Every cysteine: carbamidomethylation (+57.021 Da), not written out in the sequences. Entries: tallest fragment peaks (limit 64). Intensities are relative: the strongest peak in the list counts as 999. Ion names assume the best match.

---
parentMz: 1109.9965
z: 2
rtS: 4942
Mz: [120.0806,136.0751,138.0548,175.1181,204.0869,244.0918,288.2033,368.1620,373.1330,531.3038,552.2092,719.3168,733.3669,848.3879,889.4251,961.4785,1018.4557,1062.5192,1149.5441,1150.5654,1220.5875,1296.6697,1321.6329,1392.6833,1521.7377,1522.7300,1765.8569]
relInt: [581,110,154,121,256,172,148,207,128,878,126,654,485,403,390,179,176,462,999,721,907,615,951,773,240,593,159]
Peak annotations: 1149.5441 -> y10, 1321.6329 -> y12, 1220.5875 -> y11, 531.3038 -> y4, 1392.6833 -> y13, 120.0806 -> immonium F, 733.3669 -> y6, 1062.5192 -> y9, 848.3879 -> y7, 1521.7377 -> y14, 368.1620 -> b3, 961.4785 -> y8, 244.0918 -> internal-NE, 288.2033 -> y2, 373.1330 -> internal-NEE, 552.2092 -> b5-NH3, 175.1181 -> y1, 136.0751 -> immonium Y
Proposed peptide: GYFSNEEATASTLDSDGWLR
Confidence: high, 99%
Other possibilities: none
Formula: C96H139N25O36
Precursor error: -1.4 ppm
Matched intensity: 68%
Bond coverage: 13 of 19
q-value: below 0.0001
From protein: Uncharacterized protein (LOC101251665, A0A3Q7JD55)
Taxon: Solanum lycopersicum
Order taken from the database: G1-F3, S4-E6, S15-D16, G17-W18

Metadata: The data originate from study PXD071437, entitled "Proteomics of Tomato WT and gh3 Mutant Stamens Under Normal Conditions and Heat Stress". The sample under study is from Solanum lycopersicum. Sample conditions: strain: Micro-Tom; material: stamens from 10 mm floral buds. The digesting enzyme was trypsin. What were the spectra measured on? Q Exactive.